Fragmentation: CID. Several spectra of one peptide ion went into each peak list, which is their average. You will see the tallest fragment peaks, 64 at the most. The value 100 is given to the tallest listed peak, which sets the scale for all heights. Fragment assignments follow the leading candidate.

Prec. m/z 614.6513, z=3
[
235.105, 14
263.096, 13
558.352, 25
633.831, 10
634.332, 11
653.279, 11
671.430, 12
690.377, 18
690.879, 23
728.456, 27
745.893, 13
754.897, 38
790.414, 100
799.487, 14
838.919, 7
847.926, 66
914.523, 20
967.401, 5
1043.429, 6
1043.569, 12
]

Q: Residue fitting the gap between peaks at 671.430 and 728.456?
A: The spacing comes out at 57.026. That corresponds to glycine (G), residue mass 57.021.

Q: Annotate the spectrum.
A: 558.352 is y5 | 671.430 is y6 | 728.456 is y7 | 799.487 is y8 | 914.523 is y9 | 633.831 is y13^2+ | 690.377 is y14^2+ | 754.897 is y15^2+ | 790.414 is y16^2+ | 847.926 is y17^2+ | 263.096 is b2 | 1043.429 is b10 | 745.893 is y15-H2O^2+ | 838.919 is y17-H2O^2+ | 235.105 is a2 | 634.332 is y13^2+ 13C | 690.879 is y14^2+ 13C

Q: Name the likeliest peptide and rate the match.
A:
* FDAELSHGAN(+0.98)AGLINALK, 99%

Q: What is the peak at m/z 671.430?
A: Peak m/z 671.430 -> y6: the last 6 residues (LINALK), charge 1+.

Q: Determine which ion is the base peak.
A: m/z 790.414 is due to y16^2+, that is, the last 16 residues (AELSHGANAGLINALK), charge 2+.

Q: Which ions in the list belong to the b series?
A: b2 and b10.